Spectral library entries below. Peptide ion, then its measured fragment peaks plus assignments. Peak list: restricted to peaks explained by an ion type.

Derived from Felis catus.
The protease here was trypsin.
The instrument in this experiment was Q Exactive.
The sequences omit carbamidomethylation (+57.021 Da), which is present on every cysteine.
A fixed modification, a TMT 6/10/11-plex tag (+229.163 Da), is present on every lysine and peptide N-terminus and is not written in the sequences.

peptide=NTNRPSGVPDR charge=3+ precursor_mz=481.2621
112.087 281 imm(R-NH3)
158.093 192 y1-NH3
175.119 999 y1
230.170 770 cleaved tag
273.118 60 y2-NH3
344.211 172 b1
358.206 138 b4 2+
370.174 152 y3-NH3
387.197 57 y3
445.262 491 b2
475.257 51 prec-H2O 3+
478.757 69 b7 2+
528.292 200 b8 2+
630.317 135 y6
634.331 343 b10 2+
727.376 242 y7
Probability: 99%